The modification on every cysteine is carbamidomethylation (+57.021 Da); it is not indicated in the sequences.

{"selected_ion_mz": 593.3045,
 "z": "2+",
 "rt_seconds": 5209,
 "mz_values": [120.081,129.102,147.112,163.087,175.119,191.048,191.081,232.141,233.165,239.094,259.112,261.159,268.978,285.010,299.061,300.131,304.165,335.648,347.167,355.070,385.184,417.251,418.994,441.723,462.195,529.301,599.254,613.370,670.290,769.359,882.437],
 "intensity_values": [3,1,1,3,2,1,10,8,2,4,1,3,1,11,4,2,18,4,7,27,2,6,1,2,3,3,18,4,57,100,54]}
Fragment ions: 769.359 -> y7, 670.290 -> y6, 882.437 -> y8, 304.165 -> b2, 599.254 -> y5, 191.081 -> b1, 232.141 -> y2, 347.167 -> y3, 417.251 -> b3, 335.648 -> y6++, 462.195 -> y4, 163.087 -> a1, 120.081 -> Imm-F, 441.723 -> y8++, 300.131 -> y5++, 175.119 -> y1, 385.184 -> y7++
Likeliest peptide: [Carbamyl]-FLIVAHDDGR
Reliability: 85%
Competing matches: none
Modified residues: carbamylation on the N-terminus; Elemental formula: C52H80N16O16; Theoretical neutral mass: 1184.5938 Da; Intensity explained: 82%; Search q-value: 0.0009; Protein match: Fascin (FSCN1, Q16658); Protein positions: 91-100; Taxon: Homo sapiens

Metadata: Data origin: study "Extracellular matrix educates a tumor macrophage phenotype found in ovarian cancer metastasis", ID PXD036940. The sample was prepared from Homo sapiens. Conditions of this sample: clinical group: ovarian cancer metastasis; extract: ECM enrichment, urea solubilization, trypsin digest. The peptides come from proteins digested with trypsin. Which instrument? Q Exactive.